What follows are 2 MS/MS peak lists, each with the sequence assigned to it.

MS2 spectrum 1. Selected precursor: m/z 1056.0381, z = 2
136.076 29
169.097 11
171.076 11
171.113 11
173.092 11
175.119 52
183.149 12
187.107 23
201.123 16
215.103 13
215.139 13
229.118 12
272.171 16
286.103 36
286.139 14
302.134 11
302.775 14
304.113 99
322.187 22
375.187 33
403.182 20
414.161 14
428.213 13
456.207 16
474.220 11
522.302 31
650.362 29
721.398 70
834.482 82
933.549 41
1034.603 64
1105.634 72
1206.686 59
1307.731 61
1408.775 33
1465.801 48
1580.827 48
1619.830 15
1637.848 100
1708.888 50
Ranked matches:
* TSDVAGDGTTTATVLAQSIFR | 99%
Formula: C89H147N25O34; Calculated monoisotopic mass: 2110.0542 Da; Error: +3.5 ppm; Matched intensity: 90%
Identified fragments: 1637.848 [y16], 304.113 [b3], 834.482 [y7], 1105.634 [y10], 721.398 [y6], 1034.603 [y9], 1307.731 [y12], 1206.686 [y11], 175.119 [y1], 1708.888 [y17], 1465.801 [y14], 1580.827 [y15], 933.549 [y8], 286.103 [b3-18], 1408.775 [y13], 375.187 [a4], 522.302 [y4], 650.362 [y5], 187.107 [DV-28 internal], 322.187 [y2], 403.182 [b4], 456.207 [b5-18], 201.123 [TV internal], 1619.830 [y16-18], 286.139 [DVA internal], 215.103 [DV internal], 474.220 [b5], 171.113 [VA internal], 173.092 [TA internal], 171.076 [b2-18], 302.134 [SDV internal]

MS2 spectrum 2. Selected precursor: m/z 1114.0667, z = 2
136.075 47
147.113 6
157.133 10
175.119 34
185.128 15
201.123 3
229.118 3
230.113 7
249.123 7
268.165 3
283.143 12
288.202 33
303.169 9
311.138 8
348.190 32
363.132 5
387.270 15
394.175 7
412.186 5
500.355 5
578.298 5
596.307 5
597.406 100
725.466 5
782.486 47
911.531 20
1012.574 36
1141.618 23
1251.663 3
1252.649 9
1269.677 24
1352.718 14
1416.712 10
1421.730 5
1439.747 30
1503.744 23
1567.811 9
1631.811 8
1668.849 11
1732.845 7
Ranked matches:
* ALYFTQSM[+15.9949]QETEGQPLVLR | 90%
Formula: C98H155N25O32S; Calculated monoisotopic mass: 2226.0991 Da; Error: +8.9 ppm; Matched intensity: 96%
Identified fragments: 597.406 [y5], 782.486 [y7], 136.075 [imm. Y], 1012.574 [y9], 175.119 [y1], 288.202 [y2], 348.190 [b3], 1439.747 [y13-64], 1269.677 [y11], 1141.618 [y10], 1503.744 [y13], 911.531 [y8], 387.270 [y3], 185.128 [b2], 1352.718 [y12-64], 283.143 [YF-28 internal], 1668.849 [y15-64], 157.133 [a2], 1416.712 [y12], 1252.649 [y11-17], 1567.811 [y14-64], 1631.811 [y14], 311.138 [YF internal], 1732.845 [y15], 394.175 [YFT-18 internal], 230.113 [TQ internal], 249.123 [FT internal], 596.307 [b5], 363.132 [QSM[+15.9949] internal], 725.466 [y6], 412.186 [YFT internal], 578.298 [b5-18], 500.355 [y4], 1251.663 [y11-18]

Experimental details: The proteins had been digested by trypsin. Analysis was carried out on Q Exactive.